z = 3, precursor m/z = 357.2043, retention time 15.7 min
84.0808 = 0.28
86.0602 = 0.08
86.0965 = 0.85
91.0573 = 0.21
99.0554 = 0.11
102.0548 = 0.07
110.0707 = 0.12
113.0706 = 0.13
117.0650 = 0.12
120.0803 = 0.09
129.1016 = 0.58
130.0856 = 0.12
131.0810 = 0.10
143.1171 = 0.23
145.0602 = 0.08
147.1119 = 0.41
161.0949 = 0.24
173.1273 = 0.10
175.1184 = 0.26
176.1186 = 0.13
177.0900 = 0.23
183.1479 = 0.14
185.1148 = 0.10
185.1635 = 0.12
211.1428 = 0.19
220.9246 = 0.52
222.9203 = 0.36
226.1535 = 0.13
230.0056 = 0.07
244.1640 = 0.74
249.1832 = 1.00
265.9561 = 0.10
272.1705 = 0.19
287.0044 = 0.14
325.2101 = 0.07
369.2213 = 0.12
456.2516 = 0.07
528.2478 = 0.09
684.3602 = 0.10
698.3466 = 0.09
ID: GSIKVESPPR (99%)
Mods: none; Formula: C46H80N14O15; Calculated monoisotopic mass: 1068.5928 Da; Precursor mass error: -1.6 ppm; Backbone bonds with an ion: 6 of 9; Organism: Nitrospira moscoviensis; Precursor neutral mass: 1068.591 Da; Residues whose order the peaks leave open: G1-S2, I3-K4, V5-E6
What each peak is:
175.1184	y1 +R
272.1705	y2 +P
369.2213	y3 +P
185.1148	y3²⁺
456.2516	y4 +S
684.3602	y6 +VE
145.0602	b2 +GS
117.0650	a2
84.0808	immonium K-NH3
86.0965	immonium L/I
102.0548	immonium E

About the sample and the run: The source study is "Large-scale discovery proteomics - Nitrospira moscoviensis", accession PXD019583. The sample was sourced from Nitrospira moscoviensis. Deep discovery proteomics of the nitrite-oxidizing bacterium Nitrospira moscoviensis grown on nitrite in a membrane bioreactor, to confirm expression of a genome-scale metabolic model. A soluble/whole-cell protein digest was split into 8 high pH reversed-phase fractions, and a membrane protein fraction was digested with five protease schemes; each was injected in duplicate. Sample details: run type: fraction series; strain: M-1; genome: NZ_CP011801.1; material: cells; medium: NOB mineral salts medium with nitrite; setting: membrane bioreactor, steady state; extract: soluble protein fraction, high pH reversed-phase fractionated; fraction: high pH fraction 2. Protease used: trypsin. The mass spectrometer was Q Exactive.